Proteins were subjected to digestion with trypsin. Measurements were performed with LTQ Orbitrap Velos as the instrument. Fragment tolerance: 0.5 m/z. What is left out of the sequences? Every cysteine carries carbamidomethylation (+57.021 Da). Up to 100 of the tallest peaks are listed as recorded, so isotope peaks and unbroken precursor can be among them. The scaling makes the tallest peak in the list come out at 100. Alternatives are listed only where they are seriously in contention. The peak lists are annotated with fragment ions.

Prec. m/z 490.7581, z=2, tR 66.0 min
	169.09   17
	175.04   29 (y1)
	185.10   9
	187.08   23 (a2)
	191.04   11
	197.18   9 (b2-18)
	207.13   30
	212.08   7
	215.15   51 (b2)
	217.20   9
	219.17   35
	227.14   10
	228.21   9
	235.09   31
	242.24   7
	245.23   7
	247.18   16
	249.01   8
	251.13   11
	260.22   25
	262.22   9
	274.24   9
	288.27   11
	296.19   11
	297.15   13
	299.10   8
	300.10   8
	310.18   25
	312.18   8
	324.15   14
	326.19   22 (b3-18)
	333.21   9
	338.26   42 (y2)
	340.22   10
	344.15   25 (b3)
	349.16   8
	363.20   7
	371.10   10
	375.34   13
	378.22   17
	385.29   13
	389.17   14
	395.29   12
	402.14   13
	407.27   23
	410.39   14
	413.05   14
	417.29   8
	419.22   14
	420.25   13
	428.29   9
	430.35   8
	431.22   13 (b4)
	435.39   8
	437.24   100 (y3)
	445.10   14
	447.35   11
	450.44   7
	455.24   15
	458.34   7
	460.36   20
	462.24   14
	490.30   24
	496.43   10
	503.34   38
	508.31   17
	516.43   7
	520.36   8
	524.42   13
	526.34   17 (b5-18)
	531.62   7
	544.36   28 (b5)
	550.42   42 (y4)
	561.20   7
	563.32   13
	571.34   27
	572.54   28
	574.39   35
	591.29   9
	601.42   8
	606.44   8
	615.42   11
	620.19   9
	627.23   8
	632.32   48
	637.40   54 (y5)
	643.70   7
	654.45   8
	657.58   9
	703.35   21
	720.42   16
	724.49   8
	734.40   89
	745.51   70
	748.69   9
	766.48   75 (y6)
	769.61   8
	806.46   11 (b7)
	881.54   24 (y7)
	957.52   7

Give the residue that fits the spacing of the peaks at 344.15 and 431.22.
Difference 87.07, in line with serine (S) (residue mass 87.03).

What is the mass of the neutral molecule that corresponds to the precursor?
979.502 Da, from (m/z − 1.00728) × 2.

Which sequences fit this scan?
VDESIVYR
Posterior probability: 0.99
Lower-ranked matches: -